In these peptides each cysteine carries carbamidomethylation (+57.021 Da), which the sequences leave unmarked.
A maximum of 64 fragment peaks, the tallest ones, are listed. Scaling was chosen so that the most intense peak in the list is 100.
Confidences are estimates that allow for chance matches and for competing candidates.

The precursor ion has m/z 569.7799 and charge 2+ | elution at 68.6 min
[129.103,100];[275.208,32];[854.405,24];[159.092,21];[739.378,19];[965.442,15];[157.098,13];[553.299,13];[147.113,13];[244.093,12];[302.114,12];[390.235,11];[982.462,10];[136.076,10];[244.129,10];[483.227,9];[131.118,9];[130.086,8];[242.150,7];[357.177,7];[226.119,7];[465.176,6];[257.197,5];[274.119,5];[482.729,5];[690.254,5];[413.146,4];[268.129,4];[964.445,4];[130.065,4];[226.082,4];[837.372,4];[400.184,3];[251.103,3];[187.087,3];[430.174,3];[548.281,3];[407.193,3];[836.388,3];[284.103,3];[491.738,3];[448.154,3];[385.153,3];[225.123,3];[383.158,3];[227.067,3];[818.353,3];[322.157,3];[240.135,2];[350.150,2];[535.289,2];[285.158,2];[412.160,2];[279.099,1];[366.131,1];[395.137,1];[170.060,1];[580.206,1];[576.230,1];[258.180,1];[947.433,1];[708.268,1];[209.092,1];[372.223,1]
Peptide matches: {"[Carbamyl]-IQDWYDKK": 0.80}
Peaks accounted for:
  147.113 y1
  275.208 y2
  390.235 y3
  553.299 y4
  739.378 y5
  854.405 y6
  982.462 y7
  491.738 y7++
  157.098 b1
  285.158 b2
  400.184 b3
  130.086 y1-NH3
  257.197 y2-H2O
  258.180 y2-NH3
  372.223 y3-H2O
  535.289 y4-H2O
  836.388 y6-H2O
  837.372 y6-NH3
  964.445 y7-H2O
  965.442 y7-NH3
  482.729 y7-H2O++
  483.227 y7-NH3++
  268.129 b2-NH3
  383.158 b3-NH3
  129.103 a1
  244.093 int. QD
  244.129 int. DK
  251.103 int. YD-CO
  274.119 int. DW-CO
  279.099 int. YD
  302.114 int. DW
  322.157 int. WY-CO
  350.150 int. WY
  407.193 int. YDK
  430.174 int. QDW
  465.176 int. DWY
  580.206 int. DWYD
  136.076 imm Y
  159.092 imm W

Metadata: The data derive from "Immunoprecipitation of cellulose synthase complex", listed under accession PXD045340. The sample was obtained from Arabidopsis thaliana. Recorded for this sample: material: seedlings; genotype: expressing LTi6b-GFP; treatment: control bait LTi6b-GFP; time: 10 days old; extract: GFP-Trap immunoprecipitation, on-bead trypsin digest. Protease for the digest: trypsin. Fragmentation by HCD; spectra measured on Q Exactive.